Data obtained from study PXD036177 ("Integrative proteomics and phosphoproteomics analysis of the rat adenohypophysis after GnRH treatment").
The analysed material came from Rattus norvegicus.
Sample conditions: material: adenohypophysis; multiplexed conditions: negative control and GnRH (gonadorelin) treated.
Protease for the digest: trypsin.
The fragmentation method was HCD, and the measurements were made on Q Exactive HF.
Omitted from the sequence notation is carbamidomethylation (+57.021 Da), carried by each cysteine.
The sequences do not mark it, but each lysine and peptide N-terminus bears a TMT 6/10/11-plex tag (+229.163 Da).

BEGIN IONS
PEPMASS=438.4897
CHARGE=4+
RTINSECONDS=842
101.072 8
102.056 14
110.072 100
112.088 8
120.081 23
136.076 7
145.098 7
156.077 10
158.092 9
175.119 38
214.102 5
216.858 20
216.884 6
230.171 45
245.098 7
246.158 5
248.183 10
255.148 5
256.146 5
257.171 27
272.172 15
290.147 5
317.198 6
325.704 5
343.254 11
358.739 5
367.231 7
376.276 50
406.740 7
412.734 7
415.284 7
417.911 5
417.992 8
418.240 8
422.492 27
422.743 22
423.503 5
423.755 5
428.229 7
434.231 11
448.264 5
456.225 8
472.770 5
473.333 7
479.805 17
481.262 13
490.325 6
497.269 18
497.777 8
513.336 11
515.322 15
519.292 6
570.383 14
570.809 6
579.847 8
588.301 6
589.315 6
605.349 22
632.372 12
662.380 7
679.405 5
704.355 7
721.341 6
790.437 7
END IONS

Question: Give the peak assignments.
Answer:
- H immonium, 110.072
- y1, 376.276
- whole tag, 230.171
- y2++, 257.171
- F immonium, 120.081
- b3, 605.349
- y6++, 481.262
- b1, 343.254
- y2, 513.336
- precursor-NH3++++, 434.231
- Q immonium, 101.072
- b5, 790.437
- b4, 662.380
- y5++, 412.734
- b2, 490.325
- y3++, 325.704

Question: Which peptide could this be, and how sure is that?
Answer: IFDGQHSSHHK [99%]

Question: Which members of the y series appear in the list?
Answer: y1, y2, y3, y5 and y6.

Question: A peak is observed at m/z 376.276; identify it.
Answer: The peak at m/z 376.276 belongs to y1, i.e. the last residue (K), charge 1+.

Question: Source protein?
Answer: Fras1 related extracellular matrix 1 (Frem1, A0A0G2KB00), residues 505 to 515 (shared; other genes: 1).